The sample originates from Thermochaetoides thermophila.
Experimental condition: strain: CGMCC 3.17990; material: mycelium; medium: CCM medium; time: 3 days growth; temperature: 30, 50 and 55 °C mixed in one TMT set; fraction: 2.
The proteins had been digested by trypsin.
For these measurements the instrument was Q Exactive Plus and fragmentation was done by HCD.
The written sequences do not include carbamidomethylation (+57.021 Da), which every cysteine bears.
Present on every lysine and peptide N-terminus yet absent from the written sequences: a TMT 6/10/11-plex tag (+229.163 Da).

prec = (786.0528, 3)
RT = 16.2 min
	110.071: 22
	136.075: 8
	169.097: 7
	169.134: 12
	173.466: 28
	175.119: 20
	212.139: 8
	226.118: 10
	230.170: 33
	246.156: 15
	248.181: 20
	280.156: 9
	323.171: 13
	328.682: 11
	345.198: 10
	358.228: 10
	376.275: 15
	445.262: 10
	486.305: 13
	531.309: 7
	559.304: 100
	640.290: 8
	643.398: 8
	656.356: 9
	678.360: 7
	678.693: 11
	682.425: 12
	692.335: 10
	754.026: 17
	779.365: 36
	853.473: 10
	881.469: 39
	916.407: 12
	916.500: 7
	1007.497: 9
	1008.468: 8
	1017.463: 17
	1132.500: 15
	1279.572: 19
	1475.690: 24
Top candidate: QSNPPQPVFDTHSQSQSSR
Conf.: almost certain, 99%
Molecular formula: C96[13C]4H155N30[15N]O35 | Calculated mass: 2355.1406 Da | Precursor error: -1.7 ppm | Share of listed intensity explained: 62% | From protein: WW domain-containing protein (CTHT_0065110, G0SG57) | Residues: 697-715 | Species: Chaetomium thermophilum | Stretches of unproven order: P5-Q6, P7-V8, T11-H12, Q14-S18
Assigned peaks: 559.30 [b_3], 881.47 [b_6], 779.37 [y_7], 230.17 [intact tag], 1475.69 [y_13], 110.07 [Imm-H], 175.12 [y_1], 1279.57 [y_11], 1017.46 [y_9], 1132.50 [y_10], 323.17 [internal-PPQ], 692.34 [y_6], 445.26 [b_2], 853.47 [a_6], 226.12 [internal-PQ], 358.23 [b_1], 656.36 [b_4], 640.29 [y_11++], 531.31 [a_3]